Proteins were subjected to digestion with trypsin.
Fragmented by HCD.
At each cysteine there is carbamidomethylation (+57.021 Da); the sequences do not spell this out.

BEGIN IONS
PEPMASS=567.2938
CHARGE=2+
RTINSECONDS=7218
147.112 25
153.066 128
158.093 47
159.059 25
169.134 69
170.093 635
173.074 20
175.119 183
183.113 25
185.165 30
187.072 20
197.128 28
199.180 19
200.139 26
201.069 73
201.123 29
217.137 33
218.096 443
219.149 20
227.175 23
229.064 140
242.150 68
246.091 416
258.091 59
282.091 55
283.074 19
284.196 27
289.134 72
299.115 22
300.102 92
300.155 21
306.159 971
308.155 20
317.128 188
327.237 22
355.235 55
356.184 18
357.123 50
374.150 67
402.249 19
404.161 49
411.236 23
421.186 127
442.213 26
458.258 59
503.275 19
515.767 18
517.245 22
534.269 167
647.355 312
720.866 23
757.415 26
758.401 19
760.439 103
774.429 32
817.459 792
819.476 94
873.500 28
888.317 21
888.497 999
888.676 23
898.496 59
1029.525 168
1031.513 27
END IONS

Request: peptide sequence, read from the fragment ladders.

Taking the precursor at m/z 567.2938 with its charge of 2+, we get a neutral mass of 1132.573 Da.

y ions in order from the C-terminus, measured from water plus a proton (19.018):
y1 175.119: +156.101 = R
y2 306.159: +131.040 = M
y3 421.186: +115.027 = D
y4 534.269: +113.083 = L/I
y5 647.355: +113.086 = L/I
y6 760.439: +113.084 = L/I
y7 817.459: +57.020 = G
y8 888.497: +71.038 = A
From the end of the y ladder to the whole peptide (MH+): 245.08 = a gap (could be M + N, in either order)

b-ion series, N-terminus onward, starting at 1.007 (a proton):
b2 246.091: +245.084 = a gap (could be M + N, in either order)
b3 317.128: +71.037 = A
b4 374.150: +57.022 = G

These steps get as far as [245.084 Da]AGLLLDMR, leaving the gaps open. Leu and Ile weigh the same, so both are written L.

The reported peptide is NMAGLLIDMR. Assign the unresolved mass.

Gap 245.084 -> NM (245.083)
Total: 1132.573 Da calculated, 1132.573 Da from the precursor.

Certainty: 99%
Matched peaks: 158.093: y1-17; 175.119: y1; 199.180: internal LL-28; 218.096: a2; 227.175: internal LL; 229.064: b2-17; 242.150: internal AGL; 246.091: b2; 284.196: internal GLL; 289.134: a3; 299.115: b3-18; 300.102: b3-17; 306.159: y2; 317.128: b3; 355.235: internal AGLL; 357.123: b4-17; 374.150: b4; 404.161: y3-17; 421.186: y3; 517.245: y4-17; 534.269: y4; 647.355: y5; 760.439: y6; 817.459: y7; 888.497: y8